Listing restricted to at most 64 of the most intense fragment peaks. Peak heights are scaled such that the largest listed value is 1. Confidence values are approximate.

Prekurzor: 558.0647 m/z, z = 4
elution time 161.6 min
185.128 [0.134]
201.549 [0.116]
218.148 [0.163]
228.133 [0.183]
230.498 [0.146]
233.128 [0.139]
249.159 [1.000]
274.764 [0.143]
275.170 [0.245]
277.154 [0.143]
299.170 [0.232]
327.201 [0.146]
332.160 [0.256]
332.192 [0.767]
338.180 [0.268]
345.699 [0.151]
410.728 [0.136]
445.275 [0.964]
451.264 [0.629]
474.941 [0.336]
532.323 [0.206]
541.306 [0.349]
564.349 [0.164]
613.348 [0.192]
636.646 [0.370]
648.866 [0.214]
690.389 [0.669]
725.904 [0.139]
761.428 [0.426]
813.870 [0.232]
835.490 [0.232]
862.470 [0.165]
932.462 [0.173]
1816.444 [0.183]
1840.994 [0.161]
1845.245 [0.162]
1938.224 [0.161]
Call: APYLDKLREPLATAGS[-18.0106]LLYR 0.40
Neutral mass: 2228.230 Da
Peak labels: {"y6": 690.39, "y3": 451.26, "y7": 761.43, "y2": 338.18, "b3": 332.16, "y15 2+": 835.49, "b11 2+": 648.87, "y8": 862.47, "y4": 564.35, "y6 2+": 345.70, "b13-H2O 2+": 725.90}

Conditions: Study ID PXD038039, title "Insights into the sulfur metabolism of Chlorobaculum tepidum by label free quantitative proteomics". The sample was sourced from Chlorobaculum tepidum TLS. Sample conditions: material: whole cell lysate; time: 40 hours post incubation. Proteolysis: trypsin. Frag. method: HCD.